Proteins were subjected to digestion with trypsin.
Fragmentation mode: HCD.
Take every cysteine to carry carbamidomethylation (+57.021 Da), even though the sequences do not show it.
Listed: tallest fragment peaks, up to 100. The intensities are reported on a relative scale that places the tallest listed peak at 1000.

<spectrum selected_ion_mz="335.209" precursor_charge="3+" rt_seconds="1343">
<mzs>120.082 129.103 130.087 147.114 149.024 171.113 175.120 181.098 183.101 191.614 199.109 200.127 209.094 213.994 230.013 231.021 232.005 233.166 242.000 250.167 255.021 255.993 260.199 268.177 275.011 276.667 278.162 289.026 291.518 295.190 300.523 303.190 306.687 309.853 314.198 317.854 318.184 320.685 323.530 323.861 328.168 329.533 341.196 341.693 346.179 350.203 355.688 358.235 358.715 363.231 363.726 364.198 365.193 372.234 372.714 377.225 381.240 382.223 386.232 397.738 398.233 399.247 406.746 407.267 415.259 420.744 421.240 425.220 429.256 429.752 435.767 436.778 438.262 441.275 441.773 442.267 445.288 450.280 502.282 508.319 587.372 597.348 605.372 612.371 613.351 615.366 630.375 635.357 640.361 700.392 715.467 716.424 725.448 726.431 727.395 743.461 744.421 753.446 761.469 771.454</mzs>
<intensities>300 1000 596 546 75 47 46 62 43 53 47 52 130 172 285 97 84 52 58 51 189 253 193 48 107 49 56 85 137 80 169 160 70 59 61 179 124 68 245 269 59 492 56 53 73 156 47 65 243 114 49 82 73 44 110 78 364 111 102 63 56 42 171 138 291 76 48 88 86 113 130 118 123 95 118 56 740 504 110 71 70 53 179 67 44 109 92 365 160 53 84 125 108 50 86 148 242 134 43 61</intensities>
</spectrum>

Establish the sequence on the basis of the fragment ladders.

Precursor record: m/z 335.209 | charge 3+ | neutral mass 1002.605 Da.

The y series is read from the C-terminus and starts from water plus a proton (19.018):
y1 147.114: +128.096 = K
y2 260.199: +113.085 = L/I
y3 407.267: +147.068 = F
y4 508.319: +101.052 = T
y5 605.372: +97.053 = P
y6 761.469: +156.097 = R
Step from the last y ion to MH+: 242.14 = maybe E + L/I, or K + N; order not shown

Here is the b series, read from the N-terminus and starting from a proton (1.007):
b? 399.247: +398.240 = a stretch of undetermined residues
b? 597.348: +198.101 = maybe P + T; order not shown
b? 744.421: +147.073 = F
Remaining mass between the last b ion and MH+ - H2O: 241.18 = maybe K + L/I; order not shown

Putting the steps together: [gap 242.14]RPTFLK. This is not a full sequence. L is written for L/I.

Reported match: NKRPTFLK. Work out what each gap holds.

NK weighs 242.138, for the gap of 242.14.
The peptide's calculated mass is 1002.597 Da.

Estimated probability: 0.99
Marked peaks:
147.114 y1 +K
260.199 y2 +L
407.267 y3 +F
508.319 y4 +T
605.372 y5 +P
303.190 y5++
761.469 y6 +R
381.240 y6++
445.288 y7++ +K
399.247 b3 +NKR
200.127 b3++
597.348 b5 +PT
744.421 b6 +F
372.714 b6++
429.256 b7++ +L
129.103 y1-H2O
130.087 y1-NH3
743.461 y6-H2O
372.234 y6-H2O++
436.778 y7-NH3++
382.223 b3-NH3
191.614 b3-NH3++
727.395 b6-NH3
364.198 b6-NH3++
420.744 b7-NH3++
716.424 a6
329.533 parent-NH3+++
328.168 internal-PTF-H2O
346.179 internal-PTF
502.282 internal-RPTF
120.082 Imm-F